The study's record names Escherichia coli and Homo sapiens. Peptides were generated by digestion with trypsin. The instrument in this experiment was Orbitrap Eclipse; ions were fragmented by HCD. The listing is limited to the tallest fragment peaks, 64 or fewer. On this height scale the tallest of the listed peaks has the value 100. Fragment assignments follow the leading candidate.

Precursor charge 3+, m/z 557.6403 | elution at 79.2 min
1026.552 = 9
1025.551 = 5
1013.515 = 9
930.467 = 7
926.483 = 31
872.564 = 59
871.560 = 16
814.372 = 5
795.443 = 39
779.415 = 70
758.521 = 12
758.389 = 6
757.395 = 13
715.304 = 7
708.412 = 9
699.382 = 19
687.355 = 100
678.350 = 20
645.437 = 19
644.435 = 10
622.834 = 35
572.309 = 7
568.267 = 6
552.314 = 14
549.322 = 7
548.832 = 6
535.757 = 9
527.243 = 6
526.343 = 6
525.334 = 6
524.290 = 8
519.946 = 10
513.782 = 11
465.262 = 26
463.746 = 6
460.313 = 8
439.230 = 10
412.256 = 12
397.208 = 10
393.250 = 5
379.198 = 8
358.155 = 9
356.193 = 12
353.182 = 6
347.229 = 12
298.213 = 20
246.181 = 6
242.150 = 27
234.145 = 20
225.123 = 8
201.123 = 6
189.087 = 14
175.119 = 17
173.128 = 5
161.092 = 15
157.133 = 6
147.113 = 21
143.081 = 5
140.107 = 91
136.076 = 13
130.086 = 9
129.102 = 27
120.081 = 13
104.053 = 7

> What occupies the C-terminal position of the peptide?
R, arginine.

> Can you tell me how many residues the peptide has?
13 amino acid residues.

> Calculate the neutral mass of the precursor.
The m/z less the proton mass (1.00728), all multiplied by 3, is 1669.899 Da.

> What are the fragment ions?
687.355	y11^2
779.415	y12^2
622.834	y10^2
465.262	y7^2
298.213	b2
678.350	y11-H2O^2
175.119	y1
519.946	y12^3
572.309	y9^2

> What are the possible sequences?
IK[Propionyl]ETVDQVEELRR
Reliability: 0.90
Competing matches: -